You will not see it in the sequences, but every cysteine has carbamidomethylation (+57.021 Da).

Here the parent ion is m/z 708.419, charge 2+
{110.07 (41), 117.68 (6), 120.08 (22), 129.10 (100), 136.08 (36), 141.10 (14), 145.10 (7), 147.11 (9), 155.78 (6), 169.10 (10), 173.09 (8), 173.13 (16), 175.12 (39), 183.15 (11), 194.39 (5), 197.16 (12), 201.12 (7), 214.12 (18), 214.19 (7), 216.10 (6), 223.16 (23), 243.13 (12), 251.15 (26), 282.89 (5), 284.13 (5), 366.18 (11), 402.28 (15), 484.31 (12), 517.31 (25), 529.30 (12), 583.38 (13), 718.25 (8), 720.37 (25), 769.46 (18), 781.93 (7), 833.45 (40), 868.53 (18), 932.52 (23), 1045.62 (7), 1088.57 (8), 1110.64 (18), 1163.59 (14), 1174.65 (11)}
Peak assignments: 175.12 [y1 +R], 720.37 [y6], 833.45 [y7 +I], 932.52 [y8 +V], 1174.65 [y10 +EL], 484.31 [b4], 583.38 [b5 +V], 769.46 [y7-64], 868.53 [y8-64], 1110.64 [y10-64], 214.19 [a2]
Top hit: KIELVITSPLM(ox)R
How sure: 99%
Lower-ranked matches: none in contention
Chemical formula: C63H114N16O18S
Matched intensity: 31%
Bond coverage: 5 of 11
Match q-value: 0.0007
Organism: Brachypodium distachyon
Neutral mass: 1414.823 Da

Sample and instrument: Species: Brachypodium distachyon. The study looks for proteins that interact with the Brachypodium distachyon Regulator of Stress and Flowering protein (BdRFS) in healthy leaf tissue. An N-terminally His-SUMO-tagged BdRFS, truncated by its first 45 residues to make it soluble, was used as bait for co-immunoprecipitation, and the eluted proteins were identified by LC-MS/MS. Experimental condition: material: leaf; health: healthy; extract: co-immunoprecipitation eluate, in-gel trypsin digest. The peptides come from proteins digested with trypsin. The data come from Q Exactive HF. Fragments with a clear isotope pattern were recalculated as singly charged ions.